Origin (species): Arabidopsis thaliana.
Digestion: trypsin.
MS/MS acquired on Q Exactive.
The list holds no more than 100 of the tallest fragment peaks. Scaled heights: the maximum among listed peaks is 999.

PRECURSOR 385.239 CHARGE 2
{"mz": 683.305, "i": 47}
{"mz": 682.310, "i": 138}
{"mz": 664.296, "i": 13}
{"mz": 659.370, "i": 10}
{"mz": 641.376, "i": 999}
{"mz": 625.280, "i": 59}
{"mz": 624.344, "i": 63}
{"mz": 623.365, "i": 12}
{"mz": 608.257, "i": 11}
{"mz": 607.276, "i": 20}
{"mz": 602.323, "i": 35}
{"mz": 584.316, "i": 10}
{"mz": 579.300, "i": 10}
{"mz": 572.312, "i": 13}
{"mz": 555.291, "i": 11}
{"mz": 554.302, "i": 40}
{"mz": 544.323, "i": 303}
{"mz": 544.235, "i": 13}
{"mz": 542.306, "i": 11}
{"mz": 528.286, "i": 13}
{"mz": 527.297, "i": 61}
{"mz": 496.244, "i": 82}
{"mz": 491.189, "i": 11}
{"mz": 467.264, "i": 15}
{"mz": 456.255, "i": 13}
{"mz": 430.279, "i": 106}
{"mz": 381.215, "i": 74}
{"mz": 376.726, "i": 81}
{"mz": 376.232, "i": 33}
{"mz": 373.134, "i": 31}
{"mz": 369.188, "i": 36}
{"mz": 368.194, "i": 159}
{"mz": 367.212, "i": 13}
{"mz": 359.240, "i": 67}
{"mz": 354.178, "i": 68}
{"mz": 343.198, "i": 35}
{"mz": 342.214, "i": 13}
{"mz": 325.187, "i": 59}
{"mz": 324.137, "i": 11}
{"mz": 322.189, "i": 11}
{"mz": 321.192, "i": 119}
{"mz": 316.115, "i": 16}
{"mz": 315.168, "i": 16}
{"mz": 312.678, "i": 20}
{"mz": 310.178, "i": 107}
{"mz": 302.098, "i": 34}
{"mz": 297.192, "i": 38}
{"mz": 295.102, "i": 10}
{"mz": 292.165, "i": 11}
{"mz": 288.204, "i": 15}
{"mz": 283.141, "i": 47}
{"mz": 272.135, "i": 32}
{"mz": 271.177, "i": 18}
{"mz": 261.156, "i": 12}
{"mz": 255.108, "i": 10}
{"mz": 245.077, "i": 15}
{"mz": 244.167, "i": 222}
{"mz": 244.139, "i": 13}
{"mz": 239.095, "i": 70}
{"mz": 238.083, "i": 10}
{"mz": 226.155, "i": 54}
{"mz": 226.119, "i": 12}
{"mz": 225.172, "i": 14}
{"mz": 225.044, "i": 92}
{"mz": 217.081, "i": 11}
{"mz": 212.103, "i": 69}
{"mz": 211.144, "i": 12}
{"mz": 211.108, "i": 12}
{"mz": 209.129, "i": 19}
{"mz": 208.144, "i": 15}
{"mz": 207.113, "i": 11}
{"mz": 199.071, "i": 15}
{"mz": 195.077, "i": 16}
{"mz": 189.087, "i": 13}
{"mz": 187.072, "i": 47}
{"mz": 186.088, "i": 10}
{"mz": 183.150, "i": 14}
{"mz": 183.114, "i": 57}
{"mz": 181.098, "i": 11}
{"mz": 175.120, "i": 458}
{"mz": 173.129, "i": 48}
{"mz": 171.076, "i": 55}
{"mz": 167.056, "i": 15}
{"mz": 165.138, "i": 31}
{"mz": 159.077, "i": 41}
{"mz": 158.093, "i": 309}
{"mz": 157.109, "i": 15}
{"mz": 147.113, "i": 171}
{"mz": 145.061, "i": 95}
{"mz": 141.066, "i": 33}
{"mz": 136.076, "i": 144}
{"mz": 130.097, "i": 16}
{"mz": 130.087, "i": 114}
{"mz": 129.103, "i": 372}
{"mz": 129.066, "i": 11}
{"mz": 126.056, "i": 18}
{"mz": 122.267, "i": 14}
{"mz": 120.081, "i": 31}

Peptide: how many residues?
7 residues long.

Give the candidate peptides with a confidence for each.
1) KPNAAIR, almost certain

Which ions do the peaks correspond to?
641.376: y6, 175.120: y1, 158.093: y1-NH3, 544.323: y5, 321.192: y6++, 430.279: y4, 376.726: p-NH3++, 212.103: int. PN, 354.178: int. PNAA, 359.240: y3, 624.344: y6-NH3, 527.297: y5-NH3, 226.155: b2, 283.141: int. PNA, 376.232: p-H2O++, 312.678: y6-NH3++, 209.129: b2-NH3, 271.177: y2-NH3, 467.264: int. PNAAI, 157.109: y1-H2O, 208.144: b2-H2O, 288.204: y2, 342.214: y3-NH3, 322.189: b3-H2O, 186.088: int. NA

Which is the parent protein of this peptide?
FAM10 family protein At4g22670 (At4g22670, Q93YR3), residues 172 to 178; number of other genes with the same peptide: 3.

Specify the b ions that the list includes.
b2.

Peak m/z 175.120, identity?
mz=175.120; ion=y1; description=the last residue (R), charge 1+

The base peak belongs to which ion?
m/z: 641.376 | Ion: y6 | Description: the last 6 residues (PNAAIR), charge 1+